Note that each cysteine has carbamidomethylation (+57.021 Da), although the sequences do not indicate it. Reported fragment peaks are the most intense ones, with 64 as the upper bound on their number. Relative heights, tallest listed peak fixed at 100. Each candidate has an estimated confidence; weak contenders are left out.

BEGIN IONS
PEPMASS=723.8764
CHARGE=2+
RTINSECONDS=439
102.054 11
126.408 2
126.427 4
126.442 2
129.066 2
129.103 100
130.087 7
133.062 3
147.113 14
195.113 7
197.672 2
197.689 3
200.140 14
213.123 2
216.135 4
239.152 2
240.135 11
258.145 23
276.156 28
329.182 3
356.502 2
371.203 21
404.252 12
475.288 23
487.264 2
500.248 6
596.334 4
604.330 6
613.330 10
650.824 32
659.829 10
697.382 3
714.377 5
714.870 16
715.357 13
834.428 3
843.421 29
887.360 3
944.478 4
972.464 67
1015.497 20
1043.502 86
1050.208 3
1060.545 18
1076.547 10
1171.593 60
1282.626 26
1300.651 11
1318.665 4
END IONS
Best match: RVDELTEEAKEK
ID confidence: 99%
Molecular formula: C60H103N17O24 | Matched intensity: 85% | Cleavages seen: 9 of 11 | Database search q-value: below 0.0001 | Protein match: Uncharacterized protein (SMACR_03465, A0A8S8ZXP4) | Precursor neutral mass: 1445.738 Da | Stretches of unproven order: R1-D3
Marked peaks: 129.103 y1-H2O, 1043.502 b9, 972.464 b8, 1171.593 b10, 650.824 b11++, 843.421 b7, 276.156 y2, 1282.626 b11-H2O, 258.145 y2-H2O, 475.288 y4, 371.203 b3, 714.870 prec-H2O++, 200.140 internal AK, 147.113 y1, 715.357 prec-NH3++, 404.252 y3, 102.054 immonium E, 1300.651 b11, 613.330 b5, 1076.547 y9, 130.087 y1-NH3, 500.248 b4, 604.330 y5, 714.377 b6, 329.182 internal EAK, 834.428 y7, 239.152 b2-NH3

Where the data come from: Sample origin: Sordaria macrospora. Proteogenomics study refining the genome annotation of the model fungus Sordaria macrospora by combining database searches, six-frame translation and de novo peptide sequencing. Wild-type mycelium was grown in different media (BMM, CM, SWG) and for different times (2 to 7 days) to cover developmental and physiological states, including detection of A-to-I RNA editing events. Conditions of this sample: strain: R19027 (wild type); genotype: wild type; genome: PRJNA391581; material: mycelium; time: 7 days; medium: BMM liquid medium; method: trypsin digestion, pH 8. The proteins underwent trypsin digestion.